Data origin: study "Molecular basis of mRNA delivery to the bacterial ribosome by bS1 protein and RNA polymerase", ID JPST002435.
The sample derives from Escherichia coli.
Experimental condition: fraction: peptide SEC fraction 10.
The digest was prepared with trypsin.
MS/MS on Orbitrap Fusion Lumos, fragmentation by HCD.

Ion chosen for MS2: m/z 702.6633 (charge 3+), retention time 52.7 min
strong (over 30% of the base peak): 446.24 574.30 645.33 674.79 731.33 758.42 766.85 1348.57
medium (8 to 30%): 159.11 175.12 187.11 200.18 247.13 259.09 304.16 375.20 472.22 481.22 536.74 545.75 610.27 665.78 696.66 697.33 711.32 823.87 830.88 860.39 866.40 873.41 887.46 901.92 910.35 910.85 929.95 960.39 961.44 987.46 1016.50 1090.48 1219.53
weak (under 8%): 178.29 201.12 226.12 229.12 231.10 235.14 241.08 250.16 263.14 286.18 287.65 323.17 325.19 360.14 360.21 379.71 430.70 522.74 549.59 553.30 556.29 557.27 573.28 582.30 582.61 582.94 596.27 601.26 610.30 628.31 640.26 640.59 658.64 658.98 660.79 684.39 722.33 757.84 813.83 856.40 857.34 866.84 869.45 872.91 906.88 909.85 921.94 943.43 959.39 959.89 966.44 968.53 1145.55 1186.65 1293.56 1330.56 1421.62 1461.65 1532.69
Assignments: 175.12 (y1); 304.16 (y2); 375.20 (y3); 446.24 (y4); 574.30 (y5); 287.65 (y5(2+)); 645.33 (y6); 323.17 (y6(2+)); 758.42 (y7); 379.71 (y7(2+)); 887.46 (y8); 1016.50 (y9); 1145.55 (y10); 573.28 (y10(2+)); 582.30 (b6); 697.33 (b7); 860.39 (b8); 430.70 (b8(2+)); 961.44 (b9); 481.22 (b9(2+)); 1090.48 (b10); 545.75 (b10(2+)); 1219.53 (b11); 610.27 (b11(2+)); 1348.57 (b12); 674.79 (b12(2+)); 1461.65 (b13); 731.33 (b13(2+)); 1532.69 (b14); 766.85 (b14(2+)); 830.88 (b15(2+)); 866.40 (b16(2+)); 901.92 (b17(2+)); 966.44 (b18(2+)); 556.29 (y5-H2O); 557.27 (y5-NH3); 628.31 (y6-NH3); 869.45 (y8-H2O); 247.13 (b5-H2O(2+)); 943.43 (b9-H2O); 472.22 (b9-H2O(2+)); 536.74 (b10-H2O(2+)); 601.26 (b11-H2O(2+)); 1330.56 (b12-H2O); 665.78 (b12-H2O(2+)); 722.33 (b13-H2O(2+)); 757.84 (b14-H2O(2+)); 696.66 (prec-H2O(3+)); 226.12 (int. PGA); 231.10 (int. TE); 241.08 (int. EE-H2O); 259.09 (int. EE); 360.14 (int. TEE)
First choice: RPGAEADYTEEEIAQAAER
Match confidence: 0.98
PTMs: none
Theoretical neutral mass: 2104.9661 Da
Precursor mass error: +0.9 ppm
Intensity explained: 72%
Bonds covered: 13 of 18
Source protein: Mannonate dehydratase (uxuA, Q8XEG9)
Precursor neutral mass: 2104.968 Da